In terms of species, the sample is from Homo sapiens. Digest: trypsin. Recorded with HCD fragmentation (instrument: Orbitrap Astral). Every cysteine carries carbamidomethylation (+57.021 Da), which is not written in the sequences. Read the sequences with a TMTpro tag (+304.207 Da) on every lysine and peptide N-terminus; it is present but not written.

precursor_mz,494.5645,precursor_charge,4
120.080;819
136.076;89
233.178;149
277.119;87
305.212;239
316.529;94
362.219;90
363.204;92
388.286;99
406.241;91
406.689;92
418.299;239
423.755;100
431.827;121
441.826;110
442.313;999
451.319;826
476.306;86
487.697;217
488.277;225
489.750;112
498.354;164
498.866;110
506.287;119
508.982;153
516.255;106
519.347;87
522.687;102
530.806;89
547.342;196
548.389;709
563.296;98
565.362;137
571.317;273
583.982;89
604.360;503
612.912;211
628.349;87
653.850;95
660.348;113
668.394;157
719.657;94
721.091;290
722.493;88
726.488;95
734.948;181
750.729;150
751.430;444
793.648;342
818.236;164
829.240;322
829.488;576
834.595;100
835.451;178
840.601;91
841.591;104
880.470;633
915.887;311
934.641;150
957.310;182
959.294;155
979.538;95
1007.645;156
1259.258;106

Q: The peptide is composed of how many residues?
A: Length: 9 residues.

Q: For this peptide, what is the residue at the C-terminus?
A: Lysine (K).

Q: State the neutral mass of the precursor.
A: 1974.229 Da, from (m/z − 1.00728) × 4.

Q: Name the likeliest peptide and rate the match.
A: IEGFEVLKK
Conf.: 99%

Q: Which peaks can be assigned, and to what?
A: 451.319 (y1), 442.313 (y2^2), 548.389 (y4^2), 612.912 (y5^2), 418.299 (b1), 547.342 (b2), 604.360 (b3), 751.430 (b4), 880.470 (b5), 979.538 (b6), 519.347 (a2), 277.119 (int. FE), 120.080 (F immonium), 305.212 (intact tag)

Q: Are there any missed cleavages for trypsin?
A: 1, on the C-terminal side of K8.

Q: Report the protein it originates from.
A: Protein phosphatase 1 regulatory subunit 7 (PPP1R7, Q15435), residues 91 to 99.